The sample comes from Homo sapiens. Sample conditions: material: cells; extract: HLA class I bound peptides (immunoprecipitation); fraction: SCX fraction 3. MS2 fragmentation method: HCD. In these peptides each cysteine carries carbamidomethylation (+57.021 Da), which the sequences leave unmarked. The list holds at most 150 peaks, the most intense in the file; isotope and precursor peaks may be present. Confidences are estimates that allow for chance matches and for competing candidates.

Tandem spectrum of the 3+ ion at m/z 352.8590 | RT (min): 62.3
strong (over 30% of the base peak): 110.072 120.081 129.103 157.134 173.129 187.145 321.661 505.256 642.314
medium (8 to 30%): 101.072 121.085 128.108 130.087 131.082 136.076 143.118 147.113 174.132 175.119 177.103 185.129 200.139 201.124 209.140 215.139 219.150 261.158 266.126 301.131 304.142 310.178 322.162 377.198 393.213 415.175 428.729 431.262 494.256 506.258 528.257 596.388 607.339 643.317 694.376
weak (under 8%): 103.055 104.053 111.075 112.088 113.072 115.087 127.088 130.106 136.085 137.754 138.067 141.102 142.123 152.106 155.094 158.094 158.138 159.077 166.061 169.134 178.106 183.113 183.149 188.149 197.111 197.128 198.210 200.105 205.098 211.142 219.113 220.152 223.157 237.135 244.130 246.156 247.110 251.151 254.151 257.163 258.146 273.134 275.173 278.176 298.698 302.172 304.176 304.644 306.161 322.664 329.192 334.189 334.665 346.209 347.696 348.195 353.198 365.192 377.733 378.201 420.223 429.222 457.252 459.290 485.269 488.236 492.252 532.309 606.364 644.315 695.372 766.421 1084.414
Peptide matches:
- SLTIHQAMR, probability 99%
Modifications: none
Chemical formula: C44H77N15O13S
Precursor mass error: +0.5 ppm
Cleavages seen: 8 of 8
Measured neutral mass: 1055.555 Da
Order taken from the database: none
Marked peaks: 101.07 -> imm(Q) | 104.05 -> imm(M) | 110.07 -> imm(H) | 111.08 -> imm(H) iso1 | 112.09 -> imm(R-17) | 158.09 -> y1-17 | 173.13 -> a2 | 174.13 -> a2 iso1 | 175.12 -> y1 | 183.11 -> b2-18 | 201.12 -> b2 | 302.17 -> b3 | 306.16 -> y2 | 321.66 -> y5^2 | 322.16 -> y5^2 iso1 | 322.66 -> y5^2 iso2 | 377.20 -> y3 | 378.20 -> y3 iso1 | 428.73 -> y7^2 | 485.27 -> y8^2 | 505.26 -> y4 | 506.26 -> y4 iso1 | 642.31 -> y5 | 643.32 -> y5 iso1 | 644.32 -> y5 iso2